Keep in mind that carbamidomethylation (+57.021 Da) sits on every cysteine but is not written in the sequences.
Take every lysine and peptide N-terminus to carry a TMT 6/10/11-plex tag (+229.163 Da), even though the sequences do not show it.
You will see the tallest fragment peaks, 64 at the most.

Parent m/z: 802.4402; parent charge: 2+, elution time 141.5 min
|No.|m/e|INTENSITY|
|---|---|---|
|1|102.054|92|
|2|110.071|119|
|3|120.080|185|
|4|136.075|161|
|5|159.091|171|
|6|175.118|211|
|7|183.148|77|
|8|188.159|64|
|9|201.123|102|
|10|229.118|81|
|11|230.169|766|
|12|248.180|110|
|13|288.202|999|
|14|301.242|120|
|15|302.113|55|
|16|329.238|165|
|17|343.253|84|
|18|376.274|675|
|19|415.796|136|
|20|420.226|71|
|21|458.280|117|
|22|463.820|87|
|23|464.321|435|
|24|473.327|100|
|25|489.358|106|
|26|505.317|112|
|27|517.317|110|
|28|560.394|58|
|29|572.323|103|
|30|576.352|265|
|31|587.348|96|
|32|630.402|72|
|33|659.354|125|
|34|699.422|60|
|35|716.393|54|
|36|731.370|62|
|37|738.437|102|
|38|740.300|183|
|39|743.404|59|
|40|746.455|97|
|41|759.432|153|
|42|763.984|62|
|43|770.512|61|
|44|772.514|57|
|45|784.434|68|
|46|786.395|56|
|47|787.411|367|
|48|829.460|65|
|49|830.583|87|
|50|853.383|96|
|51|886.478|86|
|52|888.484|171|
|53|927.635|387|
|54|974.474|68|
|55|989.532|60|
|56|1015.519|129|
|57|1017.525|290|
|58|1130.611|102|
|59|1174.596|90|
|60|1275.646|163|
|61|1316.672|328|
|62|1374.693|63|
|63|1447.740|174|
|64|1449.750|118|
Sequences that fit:
- VTSLEEELADLR, probability 99%
Modified residues: only the fixed ones | Error: -0.6 ppm | Matched intensity: 39% | Backbone bonds with an ion: 9 of 11 | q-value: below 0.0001 | Precursor neutral mass: 1602.866 Da | Order not shown by the fragments: A9-D10
Interpreted peaks: 175.118 (y1+) | 288.202 (y2+) | 587.348 (y5+) | 716.393 (y6+) | 974.474 (y8+) | 1174.596 (y10+) | 1275.646 (y11+) | 329.238 (b1+) | 517.317 (b3+) | 630.402 (b4+) | 888.484 (b6+) | 1017.525 (b7+) | 1130.611 (b8+) | 1316.672 (b10+) | 301.242 (a1+) | 989.532 (a7+) | 102.054 (immonium E) | 230.169 (tag ion)

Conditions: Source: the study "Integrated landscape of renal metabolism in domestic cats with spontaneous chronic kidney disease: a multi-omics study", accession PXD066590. Sample species: Felis catus. The enzyme used for digestion was trypsin. Analysis was carried out on Orbitrap Fusion Lumos.